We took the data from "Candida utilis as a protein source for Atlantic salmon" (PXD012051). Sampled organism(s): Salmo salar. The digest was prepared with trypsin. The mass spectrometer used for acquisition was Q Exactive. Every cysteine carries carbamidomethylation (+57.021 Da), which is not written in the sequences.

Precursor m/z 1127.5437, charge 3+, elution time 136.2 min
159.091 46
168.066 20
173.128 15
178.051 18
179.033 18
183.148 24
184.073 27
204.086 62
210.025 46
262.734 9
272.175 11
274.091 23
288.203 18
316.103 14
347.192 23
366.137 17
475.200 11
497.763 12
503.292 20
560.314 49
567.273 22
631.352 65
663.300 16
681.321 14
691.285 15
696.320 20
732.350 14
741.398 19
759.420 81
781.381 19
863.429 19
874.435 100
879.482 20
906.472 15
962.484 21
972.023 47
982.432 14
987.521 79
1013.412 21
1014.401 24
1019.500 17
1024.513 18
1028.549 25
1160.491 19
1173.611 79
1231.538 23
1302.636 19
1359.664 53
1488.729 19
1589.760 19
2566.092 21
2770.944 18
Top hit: SIGPEEHIWLGINDMVTEGEWLDQAGTNLR, 0.90
PTMs: none
Theoretical neutral mass: 3379.6143 Da
Error: -1.5 ppm
Backbone bonds with an ion: 14 of 29
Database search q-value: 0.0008
Neutral mass: 3379.609 Da
Order not fixed by the main ion series: S1-I8, W9-D14, M15-V16, T27-N28, L29-R30
Fragment ions:
- y2, 288.203
- y4, 503.292
- y5, 560.314
- y6, 631.352
- y7, 759.420
- y8, 874.435
- y9, 987.521
- y10, 1173.611
- y11, 1302.636
- y12, 1359.664
- y13, 1488.729
- y14, 1589.760
- b8, 863.429
- b14++, 781.381
- y7-H2O, 741.398
- a2, 173.128
- imm(W), 159.091